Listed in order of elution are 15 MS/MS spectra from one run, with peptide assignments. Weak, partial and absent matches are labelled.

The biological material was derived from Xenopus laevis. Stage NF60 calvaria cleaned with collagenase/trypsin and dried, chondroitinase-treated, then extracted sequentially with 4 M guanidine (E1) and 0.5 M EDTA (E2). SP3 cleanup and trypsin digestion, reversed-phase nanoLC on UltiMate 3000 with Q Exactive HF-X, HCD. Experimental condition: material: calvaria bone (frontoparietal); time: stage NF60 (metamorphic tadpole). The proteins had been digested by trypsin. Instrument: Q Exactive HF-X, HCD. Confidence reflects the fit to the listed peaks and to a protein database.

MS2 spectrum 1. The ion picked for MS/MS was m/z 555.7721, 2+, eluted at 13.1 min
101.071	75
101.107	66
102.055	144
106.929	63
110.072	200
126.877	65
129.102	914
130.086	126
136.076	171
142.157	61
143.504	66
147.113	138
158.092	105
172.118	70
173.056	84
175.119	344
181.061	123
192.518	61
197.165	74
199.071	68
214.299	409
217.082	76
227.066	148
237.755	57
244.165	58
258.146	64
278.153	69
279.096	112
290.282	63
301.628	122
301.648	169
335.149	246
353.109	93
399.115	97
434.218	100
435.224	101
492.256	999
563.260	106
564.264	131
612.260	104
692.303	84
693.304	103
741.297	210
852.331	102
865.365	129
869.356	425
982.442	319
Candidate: KLQENYC(+57.02)R
Match confidence: near certain
Other candidates: -
Calculated monoisotopic mass: 1109.5288 Da; Explained intensity: 30%
Fragment ions:
869.356,y6
175.119,y1
982.442,y7
335.149,y2
741.297,y5
136.076,Imm-Y
102.055,Imm-E
158.092,y1-NH3
612.260,y4
852.331,y6-NH3
101.071,Imm-Q
101.107,a1

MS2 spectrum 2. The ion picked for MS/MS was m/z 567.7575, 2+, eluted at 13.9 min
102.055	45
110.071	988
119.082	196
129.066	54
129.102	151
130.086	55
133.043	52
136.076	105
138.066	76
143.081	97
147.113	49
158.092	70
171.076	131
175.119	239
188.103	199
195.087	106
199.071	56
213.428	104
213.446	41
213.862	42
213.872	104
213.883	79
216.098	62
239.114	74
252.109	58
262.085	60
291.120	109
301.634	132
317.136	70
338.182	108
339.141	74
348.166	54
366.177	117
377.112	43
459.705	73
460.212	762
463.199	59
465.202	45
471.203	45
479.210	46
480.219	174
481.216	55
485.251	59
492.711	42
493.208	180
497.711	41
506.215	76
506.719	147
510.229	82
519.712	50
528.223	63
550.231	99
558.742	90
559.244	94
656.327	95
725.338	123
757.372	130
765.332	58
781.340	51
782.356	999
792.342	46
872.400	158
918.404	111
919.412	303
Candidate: NTHGSH(+15.99)FYR
Match confidence: likely
Other candidates: -
Fragment ions:
782.356,y6
110.071,Imm-H
460.212,y7^2
919.412,y7
175.119,y1
188.103,a2
725.338,y5
338.182,y2
195.087,internal-HG
136.076,Imm-Y
559.244,precursor-NH3^2
239.114,internal-TH
158.092,y1-NH3
216.098,b2
485.251,y3
765.332,y6-NH3
199.071,b2-NH3

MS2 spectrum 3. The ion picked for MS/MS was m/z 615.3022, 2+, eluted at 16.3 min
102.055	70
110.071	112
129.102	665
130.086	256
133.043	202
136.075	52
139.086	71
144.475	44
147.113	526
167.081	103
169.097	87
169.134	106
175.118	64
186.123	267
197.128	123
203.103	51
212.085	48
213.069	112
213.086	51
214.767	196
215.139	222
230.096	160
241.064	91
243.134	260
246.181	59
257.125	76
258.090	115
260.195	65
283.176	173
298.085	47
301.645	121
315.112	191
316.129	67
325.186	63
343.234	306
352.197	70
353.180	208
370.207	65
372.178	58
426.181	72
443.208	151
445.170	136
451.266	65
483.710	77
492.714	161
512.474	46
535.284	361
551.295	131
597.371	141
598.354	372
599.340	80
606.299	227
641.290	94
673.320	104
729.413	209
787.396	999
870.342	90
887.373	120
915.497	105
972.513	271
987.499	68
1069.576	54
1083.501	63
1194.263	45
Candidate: C(+57.02)PGKPW(+31.99)EPVK
Match confidence: very likely
Other candidates: -
Calculated monoisotopic mass: 1228.5910 Da; Explained intensity: 65%
Fragment ions:
787.396,y6
129.102,y1-H2O
147.113,y1
535.284,y9^2
343.234,y3
972.513,y8
186.123,internal-GK
130.086,y1-NH3
606.299,precursor-H2O^2
133.043,a1
315.112,b3
283.176,internal-PGK
492.714,b8^2
230.096,a2
443.208,b4
445.170,internal-PW(+31.99)E
197.128,internal-PV
887.373,b7
258.090,b2
169.134,internal-PV-CO
915.497,y7
673.320,y5-NH3
641.290,internal-PW(+31.99)EPV
870.342,b7-NH3
483.710,b8-H2O^2
426.181,b4-NH3
102.055,Imm-E
316.129,internal-PW(+31.99)
1083.501,b9
246.181,y2
1069.576,y9

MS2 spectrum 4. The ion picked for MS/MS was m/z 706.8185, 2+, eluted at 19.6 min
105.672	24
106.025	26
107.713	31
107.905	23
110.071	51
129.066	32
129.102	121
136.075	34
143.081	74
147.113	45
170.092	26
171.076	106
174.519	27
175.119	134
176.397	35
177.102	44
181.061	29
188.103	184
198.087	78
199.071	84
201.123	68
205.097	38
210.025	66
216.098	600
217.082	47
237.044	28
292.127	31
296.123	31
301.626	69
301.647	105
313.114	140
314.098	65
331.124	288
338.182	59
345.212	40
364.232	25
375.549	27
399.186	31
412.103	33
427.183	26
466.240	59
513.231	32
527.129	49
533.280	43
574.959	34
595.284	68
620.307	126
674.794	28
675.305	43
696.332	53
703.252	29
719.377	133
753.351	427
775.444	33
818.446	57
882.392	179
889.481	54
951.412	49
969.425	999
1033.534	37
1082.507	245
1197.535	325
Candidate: NTDISEGTEQYR
Match confidence: near certain
Other candidates: -
Calculated monoisotopic mass: 1411.6216 Da; Explained intensity: 70%
Fragment ions:
969.425,y8
216.098,b2
753.351,y6
1197.535,y10
331.124,b3
1082.507,y9
188.103,a2
882.392,y7
313.114,b3-H2O
175.119,y1
199.071,b2-NH3
198.087,b2-H2O
201.123,internal-IS
595.284,y4
314.098,b3-NH3
338.182,y2
466.240,y3
696.332,y5
951.412,y8-H2O
217.082,internal-TD
136.075,Imm-Y
513.231,b5-H2O
292.127,internal-QY
427.183,b4-NH3

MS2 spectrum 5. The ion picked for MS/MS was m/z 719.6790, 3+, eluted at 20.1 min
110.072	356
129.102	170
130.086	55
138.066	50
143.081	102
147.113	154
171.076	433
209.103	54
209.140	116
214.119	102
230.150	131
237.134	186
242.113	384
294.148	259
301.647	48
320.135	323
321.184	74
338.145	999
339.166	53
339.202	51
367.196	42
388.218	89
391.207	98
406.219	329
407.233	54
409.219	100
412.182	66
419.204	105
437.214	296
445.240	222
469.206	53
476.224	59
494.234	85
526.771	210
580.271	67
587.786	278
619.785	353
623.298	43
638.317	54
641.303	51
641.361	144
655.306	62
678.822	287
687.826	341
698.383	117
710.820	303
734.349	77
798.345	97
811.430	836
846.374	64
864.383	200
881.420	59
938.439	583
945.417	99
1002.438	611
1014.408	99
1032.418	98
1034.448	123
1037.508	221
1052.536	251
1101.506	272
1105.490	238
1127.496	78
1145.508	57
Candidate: GEGGPAGPP(+15.99)GAP(+15.99)GAP(+15.99)GAP(+15.99)GPVGP(+15.99)AGK
Match confidence: long shot
Other candidates: -
Fragment ions:
811.430,y9
242.113,internal-P(+15.99)GA
406.219,y9^2
1052.536,y12
1105.490,b14
445.240,y5
526.771,y12^2
864.383,b11
129.102,y1-H2O
147.113,y1
641.361,y7
1034.448,b13
698.383,y8
388.218,y4
321.184,y7^2
412.182,internal-P(+15.99)GAP(+15.99)G
846.374,b11-H2O
130.086,y1-NH3
339.166,internal-AGPP(+15.99)
469.206,b6
367.196,internal-P(+15.99)GPV

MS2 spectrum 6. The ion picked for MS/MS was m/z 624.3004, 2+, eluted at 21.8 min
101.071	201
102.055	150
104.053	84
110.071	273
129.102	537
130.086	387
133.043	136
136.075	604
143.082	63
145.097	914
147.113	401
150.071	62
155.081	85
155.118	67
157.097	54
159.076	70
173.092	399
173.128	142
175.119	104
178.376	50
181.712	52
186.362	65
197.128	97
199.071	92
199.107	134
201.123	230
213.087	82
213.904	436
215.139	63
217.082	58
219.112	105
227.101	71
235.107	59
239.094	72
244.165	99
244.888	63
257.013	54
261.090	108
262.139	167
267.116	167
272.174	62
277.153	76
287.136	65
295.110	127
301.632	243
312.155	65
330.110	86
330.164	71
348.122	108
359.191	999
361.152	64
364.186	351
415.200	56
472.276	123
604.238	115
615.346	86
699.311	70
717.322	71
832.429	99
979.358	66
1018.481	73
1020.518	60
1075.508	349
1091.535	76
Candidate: TAGGESC(+57.02)IIPDK
Match confidence: near certain
Other candidates: -
Calculated monoisotopic mass: 1246.5864 Da; Explained intensity: 47%
Fragment ions:
359.191,y3
145.097,a2
129.102,y1-H2O
147.113,y1
173.092,b2
130.086,y1-NH3
1075.508,y10
262.139,y2
102.055,Imm-E
133.043,Imm-C(cam)
472.276,y4
832.429,y7
155.081,b2-H2O
1018.481,y9
287.136,b4
361.152,internal-SC(+57.02)I

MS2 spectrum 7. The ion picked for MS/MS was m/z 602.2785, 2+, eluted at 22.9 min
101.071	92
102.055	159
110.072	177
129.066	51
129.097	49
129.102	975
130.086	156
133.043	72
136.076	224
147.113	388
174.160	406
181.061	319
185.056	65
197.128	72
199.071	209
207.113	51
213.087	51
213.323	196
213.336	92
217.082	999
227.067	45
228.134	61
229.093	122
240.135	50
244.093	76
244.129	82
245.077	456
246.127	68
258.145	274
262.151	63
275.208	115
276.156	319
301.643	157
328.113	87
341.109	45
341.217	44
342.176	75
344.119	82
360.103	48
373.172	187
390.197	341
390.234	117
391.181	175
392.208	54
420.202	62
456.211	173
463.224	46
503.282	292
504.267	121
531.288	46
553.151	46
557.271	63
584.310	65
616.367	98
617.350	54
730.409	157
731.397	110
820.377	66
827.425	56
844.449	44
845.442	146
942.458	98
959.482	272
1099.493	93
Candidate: DEN(+0.98)NNLLNEK
Match confidence: toss-up
Other candidates: DENN(+0.98)NLLNEK [long shot]; DENNN(+0.98)LLNEK [long shot]; DENNNLLN(+0.98)EK [long shot]
Localization is not certain.
Fragment ions for the first candidate:
217.082,a2
129.102,y1-H2O
245.077,b2
147.113,y1
390.197,y3
276.156,y2
503.282,y4
258.145,y2-H2O
959.482,y8
373.172,y3-NH3
102.055,Imm-E
730.409,y6
130.086,y1-NH3
229.093,internal-NN
942.458,y8-NH3
616.367,y5
344.119,internal-N(+0.98)NN
244.093,internal-NE
342.176,internal-NNL
228.134,internal-NL
827.425,y7-NH3
360.103,b3
227.067,b2-H2O
844.449,y7
341.217,internal-NLL

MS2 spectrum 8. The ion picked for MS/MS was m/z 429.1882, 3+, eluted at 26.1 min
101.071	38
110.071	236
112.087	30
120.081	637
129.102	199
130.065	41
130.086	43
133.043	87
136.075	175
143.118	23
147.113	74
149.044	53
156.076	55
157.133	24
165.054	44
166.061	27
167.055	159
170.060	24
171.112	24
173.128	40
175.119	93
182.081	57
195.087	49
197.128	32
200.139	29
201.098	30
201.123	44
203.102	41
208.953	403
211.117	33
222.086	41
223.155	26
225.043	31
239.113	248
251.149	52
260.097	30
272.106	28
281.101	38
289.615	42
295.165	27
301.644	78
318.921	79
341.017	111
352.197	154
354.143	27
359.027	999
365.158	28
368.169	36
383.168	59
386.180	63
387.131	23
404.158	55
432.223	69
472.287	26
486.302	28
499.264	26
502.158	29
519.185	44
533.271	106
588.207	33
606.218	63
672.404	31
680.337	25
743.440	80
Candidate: C(+57.02)KDDSFTHLY
Match confidence: near certain
Other candidates: -
Calculated monoisotopic mass: 1284.5445 Da; Explained intensity: 35%
Fragment ions:
120.081,Imm-F
110.071,Imm-H
136.075,Imm-Y
352.197,internal-THL
533.271,y4
133.043,a1
432.223,y3
606.218,b5
386.180,internal-FTH
182.081,y1
404.158,b3
519.185,b4
368.169,internal-FTH-H2O
588.207,b5-H2O
260.097,b4^2
502.158,b4-NH3
272.106,b2-NH3
295.165,y2
499.264,internal-FTHL
680.337,y5
387.131,b3-NH3

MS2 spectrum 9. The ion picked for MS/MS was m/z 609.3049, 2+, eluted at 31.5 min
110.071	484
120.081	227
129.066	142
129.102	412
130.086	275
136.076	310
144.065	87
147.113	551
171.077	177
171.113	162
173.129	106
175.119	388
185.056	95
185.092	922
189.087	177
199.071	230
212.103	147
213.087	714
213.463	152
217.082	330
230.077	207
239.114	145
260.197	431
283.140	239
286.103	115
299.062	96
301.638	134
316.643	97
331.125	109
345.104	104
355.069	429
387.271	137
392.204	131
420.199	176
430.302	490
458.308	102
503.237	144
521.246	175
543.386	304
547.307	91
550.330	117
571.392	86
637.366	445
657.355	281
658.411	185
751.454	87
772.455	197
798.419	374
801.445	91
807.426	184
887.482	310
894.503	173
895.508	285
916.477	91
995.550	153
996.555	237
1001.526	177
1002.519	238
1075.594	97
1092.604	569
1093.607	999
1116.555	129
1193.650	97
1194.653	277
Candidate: TN(+0.98)NDNDIGLLK
Match confidence: near certain
Other candidates: -
Calculated monoisotopic mass: 1216.5935 Da; Explained intensity: 28%
Fragment ions:
147.113,y1
430.302,y4
260.197,y2
129.102,y1-H2O
217.082,b2
887.482,y8
543.386,y5
130.086,y1-NH3
199.071,b2-H2O
772.455,y7
658.411,y6
1001.526,y9
189.087,a2
1116.555,y10
331.125,b3
345.104,internal-N(+0.98)ND

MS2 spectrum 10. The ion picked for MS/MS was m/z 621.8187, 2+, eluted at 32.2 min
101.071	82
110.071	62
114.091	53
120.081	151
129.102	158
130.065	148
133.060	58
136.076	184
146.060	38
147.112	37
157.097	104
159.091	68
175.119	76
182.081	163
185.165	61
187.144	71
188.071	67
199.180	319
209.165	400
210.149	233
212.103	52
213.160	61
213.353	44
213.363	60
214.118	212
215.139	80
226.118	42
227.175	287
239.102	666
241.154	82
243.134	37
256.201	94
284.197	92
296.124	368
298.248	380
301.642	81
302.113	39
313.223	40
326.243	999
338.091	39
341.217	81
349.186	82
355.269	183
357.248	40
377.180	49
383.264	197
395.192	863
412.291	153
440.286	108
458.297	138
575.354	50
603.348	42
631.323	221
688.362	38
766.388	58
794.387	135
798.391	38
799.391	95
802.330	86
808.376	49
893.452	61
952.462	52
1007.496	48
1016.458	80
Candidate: none found

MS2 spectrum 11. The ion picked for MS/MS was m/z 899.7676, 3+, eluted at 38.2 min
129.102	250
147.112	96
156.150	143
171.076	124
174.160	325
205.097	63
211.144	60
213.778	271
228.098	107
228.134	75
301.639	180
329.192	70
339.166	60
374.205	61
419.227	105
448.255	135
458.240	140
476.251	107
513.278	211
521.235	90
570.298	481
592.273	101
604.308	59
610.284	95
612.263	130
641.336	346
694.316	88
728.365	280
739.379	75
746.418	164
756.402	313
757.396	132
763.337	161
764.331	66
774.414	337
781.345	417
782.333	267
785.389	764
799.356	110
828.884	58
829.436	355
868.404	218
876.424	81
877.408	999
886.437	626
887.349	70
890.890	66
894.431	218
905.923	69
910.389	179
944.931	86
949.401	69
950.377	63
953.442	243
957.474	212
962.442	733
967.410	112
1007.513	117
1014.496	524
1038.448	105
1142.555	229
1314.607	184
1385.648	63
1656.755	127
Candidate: GFTGLQGLP(+15.99)GPP(+15.99)GTAGDQGATGSAGPSGPR
Match confidence: likely
Other candidates: -
Fragment ions:
877.408,y20^2
785.389,y9
962.442,y22^2
886.437,y10
1014.496,y12
570.298,y6
641.336,y7
774.414,b8
756.402,b8-H2O
728.365,y8
953.442,y22-H2O^2
1142.555,y13
868.404,y20-H2O^2
957.474,y11
513.278,y5
1314.607,y15
746.418,a8
458.240,b5-H2O
448.255,a5
1656.755,y19
171.076,internal-P(+15.99)G
476.251,b5
419.227,internal-FTGL
329.192,y3
905.923,y21^2
205.097,b2
1385.648,y16
339.166,internal-PSGP
604.308,b6
828.884,y19^2

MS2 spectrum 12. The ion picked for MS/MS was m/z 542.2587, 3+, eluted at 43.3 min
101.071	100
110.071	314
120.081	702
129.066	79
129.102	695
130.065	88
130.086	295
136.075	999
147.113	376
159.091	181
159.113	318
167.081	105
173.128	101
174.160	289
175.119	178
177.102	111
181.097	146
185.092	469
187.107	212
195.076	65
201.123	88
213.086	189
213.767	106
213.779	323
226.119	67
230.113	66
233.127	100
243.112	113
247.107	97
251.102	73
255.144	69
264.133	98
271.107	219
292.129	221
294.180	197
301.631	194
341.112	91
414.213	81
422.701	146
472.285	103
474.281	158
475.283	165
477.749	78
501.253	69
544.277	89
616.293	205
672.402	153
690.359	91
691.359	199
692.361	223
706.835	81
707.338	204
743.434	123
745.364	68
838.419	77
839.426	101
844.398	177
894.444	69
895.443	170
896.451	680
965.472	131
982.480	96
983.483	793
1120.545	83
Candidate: DPYQYLHYSYFK at M+1
Match confidence: very likely
Other candidates: -
Calculated monoisotopic mass: 1622.7405 Da; Explained intensity: 42%
Fragment ions:
136.075,Imm-Y
120.081,Imm-F
129.102,y1-H2O
185.092,a2
147.113,y1
110.071,Imm-H
130.086,y1-NH3
616.293,y9-NH3^2
707.338,y5
294.180,y2
213.086,b2
844.398,y6
422.701,y6^2
101.071,Imm-Q
544.277,y4
1120.545,y8
414.213,internal-YLH
195.076,b2-H2O

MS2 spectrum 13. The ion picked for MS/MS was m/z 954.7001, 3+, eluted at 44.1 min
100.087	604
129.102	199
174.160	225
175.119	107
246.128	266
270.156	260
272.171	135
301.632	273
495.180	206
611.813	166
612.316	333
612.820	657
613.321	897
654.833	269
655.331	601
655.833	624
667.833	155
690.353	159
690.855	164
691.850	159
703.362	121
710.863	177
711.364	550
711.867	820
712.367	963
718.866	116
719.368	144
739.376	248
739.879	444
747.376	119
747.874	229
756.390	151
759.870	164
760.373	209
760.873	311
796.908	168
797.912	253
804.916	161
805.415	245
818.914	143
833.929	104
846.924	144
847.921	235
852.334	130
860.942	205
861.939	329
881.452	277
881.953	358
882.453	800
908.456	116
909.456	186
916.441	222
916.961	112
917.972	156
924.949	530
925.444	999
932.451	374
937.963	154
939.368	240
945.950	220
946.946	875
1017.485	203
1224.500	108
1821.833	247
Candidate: C(+57.02)IPSDLAC(+57.02)DSENDC(+57.02)GDLSDELC(+57.02)C(+57.02)R at M+1
Match confidence: toss-up
Other candidates: -
Fragment ions:
246.128,a2
939.368,y7
495.180,y3
852.334,y6
1224.500,y10
175.119,y1

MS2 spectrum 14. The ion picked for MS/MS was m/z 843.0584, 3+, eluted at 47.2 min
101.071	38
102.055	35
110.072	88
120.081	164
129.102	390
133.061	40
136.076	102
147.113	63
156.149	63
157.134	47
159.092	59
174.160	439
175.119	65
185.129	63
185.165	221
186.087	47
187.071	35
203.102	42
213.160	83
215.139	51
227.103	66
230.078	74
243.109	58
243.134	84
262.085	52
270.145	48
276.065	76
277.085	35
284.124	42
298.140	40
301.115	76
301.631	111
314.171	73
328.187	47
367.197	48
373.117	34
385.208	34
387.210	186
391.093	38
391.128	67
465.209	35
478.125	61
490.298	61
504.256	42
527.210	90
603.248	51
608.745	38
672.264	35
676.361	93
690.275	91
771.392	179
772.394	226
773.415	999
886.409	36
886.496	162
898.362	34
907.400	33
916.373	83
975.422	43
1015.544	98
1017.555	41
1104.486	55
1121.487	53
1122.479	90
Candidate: SSLGC(+57.02)QNDLFQNM(+15.99)ELPGETLTR at M+1
Match confidence: very likely
Other candidates: -
Calculated monoisotopic mass: 2525.1526 Da; Explained intensity: 37%
Fragment ions:
773.415,y7
387.210,y7^2
120.081,Imm-F
886.496,y8
1015.544,y9
676.361,y6
1122.479,b10
391.128,internal-NM(+15.99)E
175.119,y1
490.298,y4
1104.486,b10-H2O
270.145,b3-H2O
975.422,b9
284.124,internal-PGE
101.071,Imm-Q
102.055,Imm-E
373.117,internal-NM(+15.99)E-H2O

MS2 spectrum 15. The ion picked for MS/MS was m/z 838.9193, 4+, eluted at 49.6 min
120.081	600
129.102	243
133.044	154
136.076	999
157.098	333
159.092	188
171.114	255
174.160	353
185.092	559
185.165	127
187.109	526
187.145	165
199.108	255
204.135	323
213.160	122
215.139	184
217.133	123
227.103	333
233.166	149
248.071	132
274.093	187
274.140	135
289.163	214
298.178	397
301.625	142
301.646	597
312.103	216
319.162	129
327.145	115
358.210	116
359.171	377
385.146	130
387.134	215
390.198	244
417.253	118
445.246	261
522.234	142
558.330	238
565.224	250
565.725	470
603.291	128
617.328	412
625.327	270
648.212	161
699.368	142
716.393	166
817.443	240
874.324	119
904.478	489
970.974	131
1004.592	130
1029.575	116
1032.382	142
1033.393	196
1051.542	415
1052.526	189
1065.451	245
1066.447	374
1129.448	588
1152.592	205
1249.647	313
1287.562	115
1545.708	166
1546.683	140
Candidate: SPIFIYEDHLGKPTPDEYPTFSTVNIADGK at M+1
Match confidence: very likely
Other candidates: -
Calculated monoisotopic mass: 3350.6347 Da; Explained intensity: 50%
Fragment ions:
136.076,Imm-Y
120.081,Imm-F
185.092,b2
187.109,y2-NH3
904.478,y9
1051.542,y10
617.328,y6
298.178,b3
157.098,a2
204.135,y2
1249.647,y12
625.327,y12^2
445.246,b4
171.114,internal-LG
199.108,internal-PT
390.198,y4
129.102,y1-H2O
817.443,y8
558.330,b5
1152.592,y11
716.393,y7
699.368,y7-NH3
319.162,y3
417.253,a4